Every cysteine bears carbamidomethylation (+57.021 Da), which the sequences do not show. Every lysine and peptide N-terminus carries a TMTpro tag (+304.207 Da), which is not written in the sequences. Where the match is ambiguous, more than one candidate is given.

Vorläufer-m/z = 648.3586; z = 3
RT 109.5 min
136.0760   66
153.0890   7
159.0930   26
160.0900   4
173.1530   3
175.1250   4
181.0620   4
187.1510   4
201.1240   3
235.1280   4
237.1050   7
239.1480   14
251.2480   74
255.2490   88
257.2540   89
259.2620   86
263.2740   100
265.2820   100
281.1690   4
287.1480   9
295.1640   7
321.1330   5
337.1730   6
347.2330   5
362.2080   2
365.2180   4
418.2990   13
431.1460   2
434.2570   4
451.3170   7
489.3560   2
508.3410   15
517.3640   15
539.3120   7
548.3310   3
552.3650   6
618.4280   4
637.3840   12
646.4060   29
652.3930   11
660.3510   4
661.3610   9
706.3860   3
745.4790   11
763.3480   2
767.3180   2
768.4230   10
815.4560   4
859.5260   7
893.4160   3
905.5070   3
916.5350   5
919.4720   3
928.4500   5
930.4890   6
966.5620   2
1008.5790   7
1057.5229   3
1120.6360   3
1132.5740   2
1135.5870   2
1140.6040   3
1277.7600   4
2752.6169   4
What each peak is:
  418.30 b1
  451.32 y1
  508.34 y2
  517.36 b2
  637.38 y3
  646.41 b3
  745.48 b4
  768.42 y4
  859.53 b5
  916.54 b6
  928.45 y5
Possible peptides:
- IVEVNGVCMEGK (probable)
Modifications: only the fixed ones; Elemental formula: C71[13C]14H145N17[15N]4O25S2; Monoisotopic mass: 1942.0513 Da; Explained intensity: 13%; Order not shown by the fragments: none

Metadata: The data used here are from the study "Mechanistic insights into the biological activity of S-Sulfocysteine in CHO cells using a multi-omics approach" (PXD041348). The sample comes from Cricetulus griseus. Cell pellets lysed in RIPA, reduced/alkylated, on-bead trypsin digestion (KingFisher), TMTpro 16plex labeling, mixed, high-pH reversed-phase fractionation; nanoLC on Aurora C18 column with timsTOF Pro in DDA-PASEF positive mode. Experimental condition: run type: fraction series; strain: CHO-K1 GS; material: cells; extract: tryptic peptides, high pH reversed-phase fraction; fraction: fraction 2. Enzyme: trypsin. What were the spectra measured on? timsTOF Pro.